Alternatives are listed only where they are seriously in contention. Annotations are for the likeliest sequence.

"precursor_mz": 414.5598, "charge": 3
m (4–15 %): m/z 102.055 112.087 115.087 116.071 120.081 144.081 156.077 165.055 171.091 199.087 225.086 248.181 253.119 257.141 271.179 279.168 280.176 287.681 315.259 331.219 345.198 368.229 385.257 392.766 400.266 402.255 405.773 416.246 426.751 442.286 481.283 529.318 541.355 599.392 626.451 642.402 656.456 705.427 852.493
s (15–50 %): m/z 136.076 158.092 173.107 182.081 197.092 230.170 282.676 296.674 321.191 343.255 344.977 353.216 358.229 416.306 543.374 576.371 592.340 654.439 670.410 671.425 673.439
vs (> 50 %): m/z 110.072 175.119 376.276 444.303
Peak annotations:
m/z 110.072: immonium H
m/z 120.081: immonium F
m/z 136.076: immonium Y
m/z 182.081: y1
m/z 230.170: whole tag
m/z 253.119: y2
m/z 296.674: b3²⁺
m/z 353.216: b4²⁺
m/z 358.229: b1
m/z 426.751: b5²⁺
m/z 592.340: b3
m/z 705.427: b4
m/z 852.493: b5
Suggested sequence: (tmt)-QPHLFHAY [likely, 75%]
Observed mass: 1240.658 Da

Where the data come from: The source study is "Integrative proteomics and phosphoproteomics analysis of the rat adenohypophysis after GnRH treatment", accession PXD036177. The specimen is from Rattus norvegicus. Sample details: material: adenohypophysis; multiplexed conditions: negative control and GnRH (gonadorelin) treated. Cleavage enzyme: trypsin. Tandem mass spectra were obtained on Q Exactive HF by means of HCD fragmentation.